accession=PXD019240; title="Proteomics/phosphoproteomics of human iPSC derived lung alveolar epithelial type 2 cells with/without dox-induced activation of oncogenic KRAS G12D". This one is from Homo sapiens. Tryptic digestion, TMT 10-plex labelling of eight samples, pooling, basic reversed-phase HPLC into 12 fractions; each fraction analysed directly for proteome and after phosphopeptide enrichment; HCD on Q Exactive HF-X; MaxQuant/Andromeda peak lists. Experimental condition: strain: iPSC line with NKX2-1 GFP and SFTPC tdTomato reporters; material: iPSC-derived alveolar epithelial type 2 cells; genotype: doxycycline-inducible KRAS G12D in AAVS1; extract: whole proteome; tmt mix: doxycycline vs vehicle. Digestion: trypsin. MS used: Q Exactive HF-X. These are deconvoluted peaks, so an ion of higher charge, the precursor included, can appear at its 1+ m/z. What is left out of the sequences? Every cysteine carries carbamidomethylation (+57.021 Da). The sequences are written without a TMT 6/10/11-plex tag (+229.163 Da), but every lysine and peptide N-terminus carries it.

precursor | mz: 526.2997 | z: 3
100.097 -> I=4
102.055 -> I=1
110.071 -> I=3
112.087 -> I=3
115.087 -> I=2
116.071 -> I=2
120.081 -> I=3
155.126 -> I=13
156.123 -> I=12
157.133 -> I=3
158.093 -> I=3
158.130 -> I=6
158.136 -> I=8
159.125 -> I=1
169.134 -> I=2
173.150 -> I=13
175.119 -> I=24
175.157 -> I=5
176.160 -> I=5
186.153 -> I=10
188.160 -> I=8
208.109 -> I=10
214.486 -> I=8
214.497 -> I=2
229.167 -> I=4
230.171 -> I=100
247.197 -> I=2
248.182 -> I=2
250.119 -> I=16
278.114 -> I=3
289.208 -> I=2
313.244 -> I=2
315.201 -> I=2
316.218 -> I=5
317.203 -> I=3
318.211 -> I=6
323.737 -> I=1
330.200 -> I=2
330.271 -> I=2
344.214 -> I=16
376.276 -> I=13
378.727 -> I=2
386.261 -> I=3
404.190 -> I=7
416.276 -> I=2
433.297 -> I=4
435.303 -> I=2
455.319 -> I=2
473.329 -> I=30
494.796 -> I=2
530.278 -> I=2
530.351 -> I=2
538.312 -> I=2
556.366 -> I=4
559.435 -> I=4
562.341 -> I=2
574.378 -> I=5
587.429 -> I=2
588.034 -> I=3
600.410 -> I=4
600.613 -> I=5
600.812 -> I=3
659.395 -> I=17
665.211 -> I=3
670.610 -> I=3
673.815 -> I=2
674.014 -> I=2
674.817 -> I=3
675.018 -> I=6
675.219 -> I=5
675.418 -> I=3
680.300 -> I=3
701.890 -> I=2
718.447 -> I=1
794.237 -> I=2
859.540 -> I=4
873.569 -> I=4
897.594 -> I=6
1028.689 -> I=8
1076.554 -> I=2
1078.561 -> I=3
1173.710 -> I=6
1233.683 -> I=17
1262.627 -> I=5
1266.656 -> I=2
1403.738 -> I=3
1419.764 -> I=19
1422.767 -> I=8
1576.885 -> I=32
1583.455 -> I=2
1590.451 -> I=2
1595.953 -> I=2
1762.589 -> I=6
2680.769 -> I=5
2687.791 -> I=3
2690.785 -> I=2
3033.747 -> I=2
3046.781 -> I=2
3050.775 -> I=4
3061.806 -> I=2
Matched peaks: 230.171 cleaved tag, 1576.885 precursor, 175.119 y1, 1233.683 y9, 344.214 b1, 404.190 y4, 1173.710 b6, 897.594 b4, 316.218 a1, 120.081 F immonium, 112.087 R-NH3 immonium, 158.093 y1-NH3, 680.300 y6, 701.890 b9²⁺, 102.055 E immonium
Call: NPVKFEGGDR
How sure: 90%
PTMs: only the fixed ones
Monoisotopic mass: 1575.8775 Da
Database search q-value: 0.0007
Protein match: Protein disulfide-isomerase A4 (PDIA4, P13667)
Position in protein: 613-622
Species: Homo sapiens
Measured neutral mass: 1575.877 Da